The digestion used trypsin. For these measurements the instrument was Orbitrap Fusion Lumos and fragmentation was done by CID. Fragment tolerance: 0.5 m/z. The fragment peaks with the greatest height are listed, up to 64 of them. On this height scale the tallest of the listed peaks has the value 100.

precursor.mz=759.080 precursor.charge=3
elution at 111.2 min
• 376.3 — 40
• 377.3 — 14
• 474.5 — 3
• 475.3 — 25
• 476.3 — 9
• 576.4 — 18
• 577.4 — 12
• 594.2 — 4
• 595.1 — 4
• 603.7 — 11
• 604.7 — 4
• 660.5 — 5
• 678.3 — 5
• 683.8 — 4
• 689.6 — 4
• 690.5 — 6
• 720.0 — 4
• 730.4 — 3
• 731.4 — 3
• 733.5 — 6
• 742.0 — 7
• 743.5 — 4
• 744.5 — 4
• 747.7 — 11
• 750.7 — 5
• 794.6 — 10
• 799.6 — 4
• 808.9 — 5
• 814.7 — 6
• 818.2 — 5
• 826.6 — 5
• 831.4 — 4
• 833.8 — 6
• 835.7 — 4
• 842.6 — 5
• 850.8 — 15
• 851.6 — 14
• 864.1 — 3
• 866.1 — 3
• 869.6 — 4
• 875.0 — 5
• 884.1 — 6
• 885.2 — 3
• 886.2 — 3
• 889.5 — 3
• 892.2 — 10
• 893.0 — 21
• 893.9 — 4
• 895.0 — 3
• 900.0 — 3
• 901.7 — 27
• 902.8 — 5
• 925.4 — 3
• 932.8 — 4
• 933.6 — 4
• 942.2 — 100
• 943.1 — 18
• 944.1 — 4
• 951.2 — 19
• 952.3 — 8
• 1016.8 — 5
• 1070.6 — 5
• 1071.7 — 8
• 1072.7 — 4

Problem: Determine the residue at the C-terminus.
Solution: Residue: lysine (K).

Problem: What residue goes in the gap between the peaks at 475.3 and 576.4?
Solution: The observed gap, 101.1, agrees with the residue mass of threonine (T), 101.0.

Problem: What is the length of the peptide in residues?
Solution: The peptide is 19 residues long.

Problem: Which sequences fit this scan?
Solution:
#1 LISLTDENALSGNEELTVK(tmt) | 99%

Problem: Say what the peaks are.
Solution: 376.3 y1+ | 475.3 y2+ | 576.4 y3+ | 689.6 y4+ | 603.7 y9++ | 1070.6 b10+ | 850.8 b16++ | 892.2 b17-H2O++ | 377.3 y1+ M+1 | 476.3 y2+ M+1

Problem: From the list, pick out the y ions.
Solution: y1, y2, y3, y4 and y9.

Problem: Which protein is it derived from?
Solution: Endoplasmin (HSP90B1, P14625), residues 117 to 135.

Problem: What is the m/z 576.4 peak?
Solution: It is y3+ at m/z 576.4: the last 3 residues (TVK), charge 1+.

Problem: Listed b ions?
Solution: b10 and b16.